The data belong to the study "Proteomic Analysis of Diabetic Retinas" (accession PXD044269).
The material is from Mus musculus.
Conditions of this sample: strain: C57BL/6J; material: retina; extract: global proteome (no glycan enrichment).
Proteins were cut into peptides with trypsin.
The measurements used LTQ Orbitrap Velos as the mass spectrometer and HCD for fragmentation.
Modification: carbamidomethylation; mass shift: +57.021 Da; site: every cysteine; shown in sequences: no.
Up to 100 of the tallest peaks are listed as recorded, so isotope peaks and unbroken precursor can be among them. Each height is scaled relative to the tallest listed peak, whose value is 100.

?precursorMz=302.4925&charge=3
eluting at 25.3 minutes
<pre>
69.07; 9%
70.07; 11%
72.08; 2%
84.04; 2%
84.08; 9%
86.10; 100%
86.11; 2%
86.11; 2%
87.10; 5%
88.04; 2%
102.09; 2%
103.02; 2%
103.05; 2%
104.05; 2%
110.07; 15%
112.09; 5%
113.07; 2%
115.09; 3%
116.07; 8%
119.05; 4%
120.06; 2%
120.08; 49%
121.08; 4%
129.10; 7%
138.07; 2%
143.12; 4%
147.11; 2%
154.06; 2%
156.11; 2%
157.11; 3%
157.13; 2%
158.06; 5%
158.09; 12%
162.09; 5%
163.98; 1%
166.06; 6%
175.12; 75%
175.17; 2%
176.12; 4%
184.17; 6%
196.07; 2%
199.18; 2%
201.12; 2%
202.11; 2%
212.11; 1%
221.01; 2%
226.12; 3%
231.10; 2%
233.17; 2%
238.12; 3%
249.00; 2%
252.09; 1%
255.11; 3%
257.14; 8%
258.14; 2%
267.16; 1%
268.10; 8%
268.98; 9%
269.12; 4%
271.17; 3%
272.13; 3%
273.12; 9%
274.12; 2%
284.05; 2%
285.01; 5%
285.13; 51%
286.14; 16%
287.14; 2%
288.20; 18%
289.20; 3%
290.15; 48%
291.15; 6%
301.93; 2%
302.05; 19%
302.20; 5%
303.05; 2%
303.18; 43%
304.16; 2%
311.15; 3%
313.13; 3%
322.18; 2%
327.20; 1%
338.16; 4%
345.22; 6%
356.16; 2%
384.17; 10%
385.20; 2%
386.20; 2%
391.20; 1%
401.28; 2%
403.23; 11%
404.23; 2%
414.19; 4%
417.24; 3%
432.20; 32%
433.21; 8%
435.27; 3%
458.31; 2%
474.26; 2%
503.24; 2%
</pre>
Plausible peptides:
* FHFAIDR | almost certain, 98%
PTMs: none
Calculated monoisotopic mass: 904.4555 Da
Share of listed intensity explained: 59%
Source protein: 5-oxoprolinase (Oplah, Q8K010)
Protein positions: 8-14
Precursor neutral mass: 904.456 Da
Marked peaks: y1 at 175.12, y2 at 290.15, y3 at 403.23, y4 at 474.26, b2 at 285.13, b3 at 432.20, b4 at 503.24, y1-H2O at 157.11, y1-NH3 at 158.09, y2-H2O at 272.13, y2-NH3 at 273.12, y3-NH3 at 386.20, b3-H2O at 414.19, a2 at 257.14, immonium L/I at 86.10, immonium D at 88.04, immonium H at 110.07, immonium R-NH3 at 112.09, immonium F at 120.08, immonium L/I M+1 at 87.10, immonium F M+1 at 121.08, y1 M+1 at 176.12, a2 M+1 at 258.14, y2 M+1 at 291.15, y3 M+1 at 404.23, b3 M+1 at 433.21